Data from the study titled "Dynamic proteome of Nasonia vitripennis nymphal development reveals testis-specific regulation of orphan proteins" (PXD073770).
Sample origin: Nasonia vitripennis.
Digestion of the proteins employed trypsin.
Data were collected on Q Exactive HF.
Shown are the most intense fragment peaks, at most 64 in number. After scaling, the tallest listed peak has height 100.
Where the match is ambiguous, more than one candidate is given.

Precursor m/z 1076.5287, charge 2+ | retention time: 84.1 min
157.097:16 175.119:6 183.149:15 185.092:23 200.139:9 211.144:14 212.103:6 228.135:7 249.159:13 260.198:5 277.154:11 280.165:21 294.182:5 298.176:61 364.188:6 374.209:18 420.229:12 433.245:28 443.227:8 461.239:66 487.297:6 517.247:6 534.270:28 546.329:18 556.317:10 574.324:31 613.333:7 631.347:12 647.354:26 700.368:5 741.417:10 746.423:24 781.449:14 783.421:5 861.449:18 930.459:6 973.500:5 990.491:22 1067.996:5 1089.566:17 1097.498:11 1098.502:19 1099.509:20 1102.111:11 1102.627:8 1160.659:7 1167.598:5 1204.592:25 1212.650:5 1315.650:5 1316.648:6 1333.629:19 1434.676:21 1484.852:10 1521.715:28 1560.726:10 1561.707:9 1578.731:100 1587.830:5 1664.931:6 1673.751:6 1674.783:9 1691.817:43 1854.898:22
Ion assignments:
- y2, 260.198
- y3, 420.229
- y4, 534.270
- y5, 647.354
- y6, 746.423
- y7, 861.449
- y8, 990.491
- y9, 1089.566
- y10, 1204.592
- y11, 1333.629
- y12, 1434.676
- y13, 1521.715
- y14, 1578.731
- y15, 1691.817
- b2, 185.092
- b3, 298.176
- b4, 461.239
- b5, 574.324
- b6, 631.347
- y4-NH3, 517.247
- y14-H2O, 1560.726
- y14-NH3, 1561.707
- y15-NH3, 1674.783
- b3-H2O, 280.165
- b4-H2O, 443.227
- b5-H2O, 556.317
- b6-H2O, 613.333
- b7-H2O, 700.368
- b9-H2O, 930.459
- a2, 157.097
- a4, 433.245
- a5, 546.329
- internal PI-CO, 183.149
- internal LN-CO, 200.139
- internal PI, 211.144
- internal LN, 228.135
- internal IY-CO, 249.159
- internal IY, 277.154
- internal PIY, 374.209
Candidate: SPIYLGSTEDVEDVLNC[Carbamidomethyl]IK
Estimated confidence: very high
Not ruled out: none
Modifications: carbamidomethylation on C17
Chemical formula: C93H150N22O34S
Error: +1.1 ppm
Backbone bonds with an ion: 16 of 18
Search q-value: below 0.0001
Order not fixed by the main ion series: S1-P2, I18-K19